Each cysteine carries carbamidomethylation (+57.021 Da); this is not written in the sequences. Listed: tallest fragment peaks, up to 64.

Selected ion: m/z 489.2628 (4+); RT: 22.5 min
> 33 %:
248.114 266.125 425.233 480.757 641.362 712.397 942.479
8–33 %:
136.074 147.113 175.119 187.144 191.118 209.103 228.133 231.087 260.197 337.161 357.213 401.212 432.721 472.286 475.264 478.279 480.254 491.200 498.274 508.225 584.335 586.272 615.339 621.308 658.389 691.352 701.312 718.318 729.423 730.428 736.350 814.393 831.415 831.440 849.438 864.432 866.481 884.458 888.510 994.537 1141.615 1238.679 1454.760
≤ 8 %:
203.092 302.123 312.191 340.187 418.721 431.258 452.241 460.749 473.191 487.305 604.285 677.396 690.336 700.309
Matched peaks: 147.113 y1, 888.510 y9, 1238.679 y13, 1454.760 y15, 401.212 b4, 831.415 b18-H2O 2+
Best hit: SKNAVSEAAAHAVEASGVKK - highly likely
Modified residues: none; Chemical formula: C82H140N26O29; Calculated mass: 1953.0280 Da; Precursor error: -3.0 ppm; Organism: Sordaria macrospora; Neutral mass: 1953.022 Da; Order not fixed by the main ion series: S1-A4, S6-E7, A8-H11, A12-K19

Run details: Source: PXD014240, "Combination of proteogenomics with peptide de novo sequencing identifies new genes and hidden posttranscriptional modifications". The sample analysed here came from Sordaria macrospora. Recorded for this sample: strain: R19027 (wild type); genotype: wild type; genome: PRJNA391581; material: mycelium; time: 7 days; medium: BMM liquid medium; method: trypsin digestion, pH 8. Proteolysis was carried out with trypsin.